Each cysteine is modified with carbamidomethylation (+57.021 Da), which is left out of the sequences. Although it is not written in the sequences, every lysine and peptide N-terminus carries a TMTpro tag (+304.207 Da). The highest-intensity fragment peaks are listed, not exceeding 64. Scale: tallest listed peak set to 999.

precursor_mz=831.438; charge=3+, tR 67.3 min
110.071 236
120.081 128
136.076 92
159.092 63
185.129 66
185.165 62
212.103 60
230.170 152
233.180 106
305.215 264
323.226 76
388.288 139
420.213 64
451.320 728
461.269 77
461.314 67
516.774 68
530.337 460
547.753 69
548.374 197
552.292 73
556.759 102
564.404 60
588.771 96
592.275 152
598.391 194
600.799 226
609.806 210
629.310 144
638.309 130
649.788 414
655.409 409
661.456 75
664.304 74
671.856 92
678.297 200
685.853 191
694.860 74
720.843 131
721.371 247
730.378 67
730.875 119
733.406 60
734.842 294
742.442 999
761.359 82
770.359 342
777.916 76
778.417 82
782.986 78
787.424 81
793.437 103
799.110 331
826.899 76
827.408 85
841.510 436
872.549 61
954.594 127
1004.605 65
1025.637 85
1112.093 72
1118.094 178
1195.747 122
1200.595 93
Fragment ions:
ion	m/z
y(1)	451.320
y(2)	598.391
y(3)	655.409
y(4)	742.442
y(5)	841.510
y(6)	954.594
y(7)	1025.637
y(9)	1195.747
b(1)	461.314
b(5)++	420.213
b(8)++	556.759
b(9)++	592.275
b(2)-H3PO4	530.337
b(8)-H2O++	547.753
b(13)-NH3++	761.359
int(PGG)	212.103
immonium F	120.081
whole tag	305.215
Likeliest peptide: RS(ph)PGGGSEANGLALVSGFK
Reliability: 0.80
Next best: RSPGGGS(ph)EANGLALVSGFK (confidence 0.10)
The fragments leave the site open.
Organism: Homo sapiens

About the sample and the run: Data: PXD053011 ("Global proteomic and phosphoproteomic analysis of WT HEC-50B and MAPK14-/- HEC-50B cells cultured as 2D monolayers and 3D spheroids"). Sample origin: Homo sapiens. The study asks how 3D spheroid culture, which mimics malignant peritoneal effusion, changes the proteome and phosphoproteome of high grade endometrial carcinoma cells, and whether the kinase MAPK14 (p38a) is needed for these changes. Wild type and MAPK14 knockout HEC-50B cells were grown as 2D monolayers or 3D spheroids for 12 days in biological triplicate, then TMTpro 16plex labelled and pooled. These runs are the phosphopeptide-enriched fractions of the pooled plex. Sample conditions: strain: HEC-50B; material: cells; time: 12 days culture; extract: phosphopeptides (Fe-NTA enrichment); mixed conditions: wild type and MAPK14 knockout, 2D monolayer and 3D spheroid; fraction: 3. Proteins were subjected to digestion with trypsin. The measurements used Orbitrap Exploris 480 as the mass spectrometer and HCD for fragmentation.